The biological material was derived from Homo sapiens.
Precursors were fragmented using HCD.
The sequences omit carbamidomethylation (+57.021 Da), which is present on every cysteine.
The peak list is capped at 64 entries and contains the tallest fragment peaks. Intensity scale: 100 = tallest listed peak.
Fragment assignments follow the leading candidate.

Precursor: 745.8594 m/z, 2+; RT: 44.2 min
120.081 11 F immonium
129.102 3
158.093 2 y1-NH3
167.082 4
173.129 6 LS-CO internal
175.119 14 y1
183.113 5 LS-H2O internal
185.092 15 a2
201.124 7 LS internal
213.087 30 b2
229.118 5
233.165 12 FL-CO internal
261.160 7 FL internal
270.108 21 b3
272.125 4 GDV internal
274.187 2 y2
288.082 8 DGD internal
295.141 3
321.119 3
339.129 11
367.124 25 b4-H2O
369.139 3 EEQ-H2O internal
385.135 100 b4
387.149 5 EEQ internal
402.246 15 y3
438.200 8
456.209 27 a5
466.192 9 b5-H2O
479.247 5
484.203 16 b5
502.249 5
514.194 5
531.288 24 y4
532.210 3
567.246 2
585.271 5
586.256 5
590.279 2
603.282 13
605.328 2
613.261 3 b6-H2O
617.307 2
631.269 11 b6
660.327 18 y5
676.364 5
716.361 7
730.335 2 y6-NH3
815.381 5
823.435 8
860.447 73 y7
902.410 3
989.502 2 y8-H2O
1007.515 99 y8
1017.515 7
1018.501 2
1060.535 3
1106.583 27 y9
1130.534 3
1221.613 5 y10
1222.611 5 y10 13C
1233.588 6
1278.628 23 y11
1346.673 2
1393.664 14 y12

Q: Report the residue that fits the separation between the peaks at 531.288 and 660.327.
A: Observed 129.039, residue mass 129.043, matched to glutamate (E).

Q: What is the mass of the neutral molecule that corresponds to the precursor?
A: 1489.704 Da. Working: subtract the proton mass 1.00728 from the m/z, then multiply by 2.

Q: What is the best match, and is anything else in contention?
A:
1) PDGDVFLSEEQVR (prob. 99%)

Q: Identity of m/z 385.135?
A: The ion b4 gives the peak at m/z 385.135; it corresponds to the first 4 residues (PDGD), charge 1+.